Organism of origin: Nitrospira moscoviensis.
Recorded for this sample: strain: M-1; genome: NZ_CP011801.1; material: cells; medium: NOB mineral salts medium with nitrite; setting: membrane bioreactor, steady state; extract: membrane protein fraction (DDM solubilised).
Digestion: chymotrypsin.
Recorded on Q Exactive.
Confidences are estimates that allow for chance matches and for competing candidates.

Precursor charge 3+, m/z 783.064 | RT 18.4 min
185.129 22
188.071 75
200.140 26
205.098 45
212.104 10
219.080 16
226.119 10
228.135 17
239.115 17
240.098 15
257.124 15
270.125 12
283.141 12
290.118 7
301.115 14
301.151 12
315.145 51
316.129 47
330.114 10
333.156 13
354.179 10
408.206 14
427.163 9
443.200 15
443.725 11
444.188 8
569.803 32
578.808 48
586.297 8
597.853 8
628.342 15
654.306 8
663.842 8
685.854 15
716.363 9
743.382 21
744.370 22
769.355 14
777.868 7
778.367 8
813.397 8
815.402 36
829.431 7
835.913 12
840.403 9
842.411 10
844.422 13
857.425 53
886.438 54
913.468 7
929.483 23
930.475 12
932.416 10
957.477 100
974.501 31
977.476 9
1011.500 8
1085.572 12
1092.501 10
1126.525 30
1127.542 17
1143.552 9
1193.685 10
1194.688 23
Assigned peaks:
* 977.476 = y9
* 1092.501 = y10 +D
* 586.297 = b5
* 744.370 = b7 +SA
* 815.402 = b8 +A
* 408.206 = b8^2
* 886.438 = b9 +A
* 443.725 = b9^2
* 957.477 = b10 +A
* 1085.572 = b11 +K
* 578.808 = b12^2 +A
* 628.342 = b13^2 +V
* 685.854 = b14^2 +D
* 835.913 = b17^2 +DAN
* 185.129 = y2-18
* 569.803 = b12-18^2
* 929.483 = a10
* 290.118 = int M(+15.99)AA
* 301.115 = int DAN
* 301.151 = int SAAA
Best hit: TARQESAAAAKAVDDANKQM(+15.99)AAL (confidence 0.99)
PTMs: oxidation on M20 | Molecular formula: C95H163N31O36S | Calculated mass: 2346.1598 Da | Intensity explained: 38% | Backbone bonds with an ion: 10 of 22 | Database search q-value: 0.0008 | Protein's organism: Nitrospira moscoviensis | Precursor neutral mass: 2346.170 Da | Residues whose order the peaks leave open: T1-E5, S6-A7, D15-N17, K18-L23